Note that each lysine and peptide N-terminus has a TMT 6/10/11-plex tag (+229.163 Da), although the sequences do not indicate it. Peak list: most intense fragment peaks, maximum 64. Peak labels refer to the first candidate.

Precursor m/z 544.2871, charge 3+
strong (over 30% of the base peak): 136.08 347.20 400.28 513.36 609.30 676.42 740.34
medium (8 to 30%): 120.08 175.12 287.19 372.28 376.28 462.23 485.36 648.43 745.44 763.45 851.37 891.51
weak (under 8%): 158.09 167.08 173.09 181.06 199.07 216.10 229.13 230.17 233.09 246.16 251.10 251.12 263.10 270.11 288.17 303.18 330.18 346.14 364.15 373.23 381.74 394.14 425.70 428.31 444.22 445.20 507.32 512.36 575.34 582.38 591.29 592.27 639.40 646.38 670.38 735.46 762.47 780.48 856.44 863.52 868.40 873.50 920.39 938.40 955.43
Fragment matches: 175.12 (y1); 246.16 (y2); 347.20 (y3); 462.23 (y4); 609.30 (y5); 740.34 (y6); 868.40 (y7); 955.43 (y8); 287.19 (b1); 400.28 (b2); 513.36 (b3); 676.42 (b4); 763.45 (b5); 891.51 (b6); 158.09 (y1-NH3); 229.13 (y2-NH3); 330.18 (y3-NH3); 444.22 (y4-H2O); 445.20 (y4-NH3); 591.29 (y5-H2O); 592.27 (y5-NH3); 851.37 (y7-NH3); 425.70 (y7-H2O++); 938.40 (y8-NH3); 745.44 (b5-H2O); 873.50 (b6-H2O); 372.28 (a2); 485.36 (a3); 648.43 (a4); 735.46 (a5); 863.52 (a6); 173.09 (int. TA); 216.10 (int. SQ); 233.09 (int. YS-H2O); 251.10 (int. YS); 263.10 (int. FD); 346.14 (int. FDT-H2O); 364.15 (int. FDT); 394.14 (int. MFD); 120.08 (imm F); 136.08 (imm Y); 230.17 (cleaved tag)
Potential peptides:
- GLLYSQMFDTAR [99%]
PTMs: only the fixed ones
Formula: C70[13C]4H116N17[15N]O21S
Calculated mass: 1629.8388 Da
Error: +0.4 ppm
Share of listed intensity explained: 89%
Bond coverage: 11 of 11
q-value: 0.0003
Measured neutral mass: 1629.839 Da
Stretches of unproven order: none

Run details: Sample origin: Drosophila melanogaster. Recorded for this sample: run type: fraction series; strain: w1118; material: thorax (skeletal muscle), male; mixed conditions: age 1 week and 8 weeks; fraction: 13. Peptides were generated by digestion with trypsin. MS instrument: Orbitrap Fusion | fragmentation: HCD.